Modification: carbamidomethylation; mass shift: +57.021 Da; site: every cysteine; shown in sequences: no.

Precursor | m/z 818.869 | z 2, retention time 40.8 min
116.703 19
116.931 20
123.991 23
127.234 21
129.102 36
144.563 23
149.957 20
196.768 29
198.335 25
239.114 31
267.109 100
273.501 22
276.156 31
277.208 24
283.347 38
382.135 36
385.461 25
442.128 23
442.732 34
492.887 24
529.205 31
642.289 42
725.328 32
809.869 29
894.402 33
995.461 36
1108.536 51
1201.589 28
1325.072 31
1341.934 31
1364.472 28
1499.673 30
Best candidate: HEDFLTTTEASEEK
Estimated confidence: almost certain, 99%
Alternatives: none in contention
Mods: none
Bond coverage: 7 of 13
Organism: Dicentrarchus labrax
Observed mass: 1635.723 Da
Order not fixed by the main ion series: T7-E12, E13-K14
Assigned peaks:
129.102 → y1-H2O
239.114 → a2
267.109 → b2
276.156 → y2
382.135 → b3
529.205 → b4
642.289 → b5
725.328 → b6-H2O
809.869 → parent-H2O^2
894.402 → y8
995.461 → y9
1108.536 → y10
1499.673 → y13

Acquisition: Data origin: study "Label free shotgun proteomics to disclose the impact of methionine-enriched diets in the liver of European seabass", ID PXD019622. Taxon: Dicentrarchus labrax. Digestion was done with trypsin. Acquisition was done on Q Exactive.